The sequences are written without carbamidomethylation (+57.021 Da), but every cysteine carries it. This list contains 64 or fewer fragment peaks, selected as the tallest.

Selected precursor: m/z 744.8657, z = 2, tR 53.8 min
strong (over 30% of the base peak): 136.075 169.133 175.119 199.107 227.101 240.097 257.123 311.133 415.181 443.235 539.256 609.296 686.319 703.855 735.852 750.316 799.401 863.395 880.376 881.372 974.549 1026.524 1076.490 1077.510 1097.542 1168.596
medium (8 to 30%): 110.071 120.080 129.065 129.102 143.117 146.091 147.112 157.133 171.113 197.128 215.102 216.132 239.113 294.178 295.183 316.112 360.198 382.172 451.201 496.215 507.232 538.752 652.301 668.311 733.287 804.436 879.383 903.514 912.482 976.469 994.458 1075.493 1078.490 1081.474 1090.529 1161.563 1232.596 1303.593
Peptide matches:
1. QQAANLLQDM(+15.99)GQR (50%)
2. QQAANLIQDM(+15.99)GQR (50%)
I/L variants: identical fragment masses.
Measured neutral mass: 1487.717 Da
Fragment assignments, assuming the first:
- y1, 175.119
- b2-H2O, 239.113
- b2-NH3, 240.097
- b2, 257.123
- b3-NH3, 311.133
- y3, 360.198
- b4-NH3, 382.172
- y4-CH4SO, 443.235
- b5-NH3, 496.215
- y4, 507.232
- b6-NH3, 609.296
- y6-CH4SO, 686.319
- y6-NH3, 733.287
- parent-H2O 2+, 735.852
- y6, 750.316
- y7-CH4SO, 799.401
- y7, 863.395
- y8-CH4SO, 912.482
- y8, 976.469
- y9-CH4SO, 1026.524
- y9, 1090.529
- y10, 1161.563
- y11-CH4SO, 1168.596
- y11, 1232.596

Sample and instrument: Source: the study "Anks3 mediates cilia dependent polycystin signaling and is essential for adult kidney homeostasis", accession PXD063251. Sample source (organism): Mus musculus. Digestion was done with trypsin. The spectra were recorded on Q Exactive Plus.